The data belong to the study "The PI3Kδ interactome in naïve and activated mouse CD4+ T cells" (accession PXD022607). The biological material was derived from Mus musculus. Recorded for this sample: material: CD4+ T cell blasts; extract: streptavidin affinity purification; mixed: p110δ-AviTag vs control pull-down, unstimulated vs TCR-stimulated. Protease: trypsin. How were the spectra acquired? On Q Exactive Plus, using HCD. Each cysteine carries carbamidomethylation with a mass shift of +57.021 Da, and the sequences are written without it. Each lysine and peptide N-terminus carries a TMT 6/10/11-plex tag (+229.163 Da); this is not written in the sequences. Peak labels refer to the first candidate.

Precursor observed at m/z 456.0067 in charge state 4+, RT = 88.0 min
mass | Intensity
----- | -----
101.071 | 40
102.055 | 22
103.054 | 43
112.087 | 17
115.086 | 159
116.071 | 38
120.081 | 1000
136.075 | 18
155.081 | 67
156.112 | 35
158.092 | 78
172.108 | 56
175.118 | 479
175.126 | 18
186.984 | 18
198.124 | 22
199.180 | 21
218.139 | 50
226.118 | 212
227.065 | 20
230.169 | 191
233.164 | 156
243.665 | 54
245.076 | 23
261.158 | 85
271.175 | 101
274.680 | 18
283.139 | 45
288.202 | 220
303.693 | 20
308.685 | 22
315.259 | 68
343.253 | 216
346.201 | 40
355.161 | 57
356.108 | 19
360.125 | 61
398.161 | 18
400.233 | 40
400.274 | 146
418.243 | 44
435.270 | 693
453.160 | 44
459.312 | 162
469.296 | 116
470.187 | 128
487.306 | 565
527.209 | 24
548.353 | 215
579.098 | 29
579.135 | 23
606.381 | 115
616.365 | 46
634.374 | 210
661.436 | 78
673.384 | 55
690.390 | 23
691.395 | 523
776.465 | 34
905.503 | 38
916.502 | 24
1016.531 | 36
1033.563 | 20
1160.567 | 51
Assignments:
imm Q	101.07
imm E	102.06
imm R-NH3	112.09
imm F	120.08
int GP	155.08
y1-NH3	158.09
y1	175.12
int PQ-CO	198.12
y3++	218.14
int PQ	226.12
int ED-H2O	227.07
cleaved tag	230.17
int LF-CO	233.16
int ED	245.08
int LF	261.16
y2-NH3	271.18
y4++	274.68
int GPQ	283.14
y2	288.20
a1	315.26
b1	343.25
int PQE	355.16
b2	400.27
y3-NH3	418.24
y3	435.27
a3	459.31
b3-H2O	469.30
int PQED	470.19
b3	487.31
y4	548.35
a4	606.38
b4-H2O	616.37
b4	634.37
y5	661.44
b5-H2O	673.38
b5	691.40
y6	776.47
y7	905.50
b7	916.50
y8-NH3	1016.53
y8	1033.56
b9	1160.57
Candidate: IGSFGPQEDLLFLR 99%
PTMs: only the fixed ones
Theoretical neutral mass: 1820.0035 Da
Mass error: -3.2 ppm
Explained intensity: 89%
Bond coverage: 13 of 13
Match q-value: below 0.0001
Protein match: Acetyl-CoA carboxylase 1 (Acaca, Q5SWU9)
Position in protein: 1687-1700